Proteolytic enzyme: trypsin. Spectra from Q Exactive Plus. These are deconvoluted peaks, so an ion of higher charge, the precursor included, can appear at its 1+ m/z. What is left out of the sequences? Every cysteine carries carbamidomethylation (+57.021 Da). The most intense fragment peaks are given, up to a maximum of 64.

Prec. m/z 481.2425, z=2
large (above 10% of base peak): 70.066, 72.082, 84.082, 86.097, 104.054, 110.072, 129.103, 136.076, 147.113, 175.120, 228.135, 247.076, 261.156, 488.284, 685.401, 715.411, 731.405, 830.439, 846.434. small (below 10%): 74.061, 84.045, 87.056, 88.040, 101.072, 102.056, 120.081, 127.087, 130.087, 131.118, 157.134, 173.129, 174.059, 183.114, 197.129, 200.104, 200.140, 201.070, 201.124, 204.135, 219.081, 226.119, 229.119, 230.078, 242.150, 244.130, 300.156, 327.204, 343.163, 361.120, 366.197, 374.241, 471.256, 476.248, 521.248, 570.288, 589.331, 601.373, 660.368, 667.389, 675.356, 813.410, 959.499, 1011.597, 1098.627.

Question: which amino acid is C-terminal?
Lysine (K)

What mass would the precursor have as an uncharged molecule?
960.470 Da. Working: subtract the proton mass 1.00728 from the m/z, then multiply by 2.

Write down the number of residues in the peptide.
8 residues in total.

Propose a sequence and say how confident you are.
* MDNLNLNK (0.99)

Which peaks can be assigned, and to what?
84.08 -> imm. K-NH3, 86.10 -> imm. L/I, 87.06 -> imm. N, 88.04 -> imm. D, 104.05 -> imm. M, 129.10 -> y1-H2O, 130.09 -> y1-NH3, 147.11 -> y1, 200.14 -> int. NL-CO, 219.08 -> a2, 228.14 -> int. NL, 230.08 -> int. DN, 244.13 -> y2-NH3, 247.08 -> b2, 261.16 -> y2, 343.16 -> int. DNL, 361.12 -> b3, 374.24 -> y3, 471.26 -> y4-NH3, 488.28 -> y4, 601.37 -> y5, 715.41 -> y6, 813.41 -> y7-NH3, 830.44 -> y7

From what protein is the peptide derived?
Phosphate-specific transport system accessory protein PhoU (phoU, O32488), residues 1 to 8.

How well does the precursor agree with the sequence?
The mass error is +0.6 ppm, as the calculated m/z is 481.2422.

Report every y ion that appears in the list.
y1, y2, y3, y4, y5, y6 and y7.

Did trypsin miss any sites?
No missed sites.